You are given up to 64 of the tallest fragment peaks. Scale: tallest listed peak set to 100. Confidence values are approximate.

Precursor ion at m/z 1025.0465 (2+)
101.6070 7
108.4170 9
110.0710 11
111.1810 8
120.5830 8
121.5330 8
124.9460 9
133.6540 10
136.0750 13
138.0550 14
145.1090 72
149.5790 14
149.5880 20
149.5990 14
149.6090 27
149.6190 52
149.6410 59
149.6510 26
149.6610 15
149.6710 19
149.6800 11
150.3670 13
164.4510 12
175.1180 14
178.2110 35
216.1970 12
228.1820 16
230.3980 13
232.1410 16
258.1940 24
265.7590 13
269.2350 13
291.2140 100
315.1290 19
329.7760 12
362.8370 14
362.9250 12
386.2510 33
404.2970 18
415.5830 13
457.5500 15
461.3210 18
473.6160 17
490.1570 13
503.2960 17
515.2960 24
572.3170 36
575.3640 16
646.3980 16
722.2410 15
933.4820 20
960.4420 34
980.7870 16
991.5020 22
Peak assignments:
145.1090  intact tag
258.1940  b1
291.2140  y1
315.1290  internal QEG
386.2510  b2
404.2970  y2
461.3210  y3
515.2960  b3
572.3170  b4
575.3640  y4
646.3980  y5
933.4820  b7
Best hit: [+144.1021]-IQEGVFDINNEANGIK[+144.1021] [confident, 99%]
Mods: an iTRAQ 4-plex tag on the N-terminus and an iTRAQ 4-plex tag on K16; Mass error: +0.1 ppm; Matched intensity: 36%; Cleavages seen: 10 of 15; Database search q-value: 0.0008; From protein: Ras-related protein Rab-2A (Rab2a, P53994); Protein positions: 171-186; Organism: Mus musculus; Residues whose order the peaks leave open: V5-D7, I8-E11

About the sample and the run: Derived from Mus musculus. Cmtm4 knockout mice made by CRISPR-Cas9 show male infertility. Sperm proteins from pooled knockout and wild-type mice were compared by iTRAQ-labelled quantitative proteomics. Proteins were subjected to digestion with trypsin. Which instrument? Q Exactive.